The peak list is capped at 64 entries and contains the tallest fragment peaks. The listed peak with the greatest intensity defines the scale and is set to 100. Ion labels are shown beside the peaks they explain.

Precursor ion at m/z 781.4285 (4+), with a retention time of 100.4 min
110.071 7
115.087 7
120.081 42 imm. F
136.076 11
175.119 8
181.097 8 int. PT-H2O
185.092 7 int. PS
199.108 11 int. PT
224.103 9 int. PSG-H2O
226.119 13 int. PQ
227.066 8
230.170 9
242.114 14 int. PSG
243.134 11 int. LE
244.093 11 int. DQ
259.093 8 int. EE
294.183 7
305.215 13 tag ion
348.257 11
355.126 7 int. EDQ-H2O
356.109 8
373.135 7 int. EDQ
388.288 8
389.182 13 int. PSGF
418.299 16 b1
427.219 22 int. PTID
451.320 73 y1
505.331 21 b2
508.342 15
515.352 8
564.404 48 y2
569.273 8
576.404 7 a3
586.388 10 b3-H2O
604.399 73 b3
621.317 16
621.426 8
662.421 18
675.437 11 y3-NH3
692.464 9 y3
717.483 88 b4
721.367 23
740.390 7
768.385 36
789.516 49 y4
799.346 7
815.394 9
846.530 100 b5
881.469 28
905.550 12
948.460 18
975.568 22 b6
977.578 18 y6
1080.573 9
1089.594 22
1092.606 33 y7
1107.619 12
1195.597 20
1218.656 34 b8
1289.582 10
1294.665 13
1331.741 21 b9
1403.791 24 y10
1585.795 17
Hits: {"(+304.21)-LSVLEEDQLPSGFPTIDMGPQLK(+304.21)": "near certain, 99%"}
Modifications: a TMTpro tag on the N-terminus and a TMTpro tag on K23; Elemental formula: C128[13C]14H230N28[15N]4O43S; Share of listed intensity explained: 68%; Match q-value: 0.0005; Measured neutral mass: 3121.685 Da

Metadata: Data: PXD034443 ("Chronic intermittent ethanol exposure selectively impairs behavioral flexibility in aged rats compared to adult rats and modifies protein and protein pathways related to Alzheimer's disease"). Sampled organism(s): Rattus norvegicus. The sample was digested using trypsin. MS instrument: Q Exactive HF.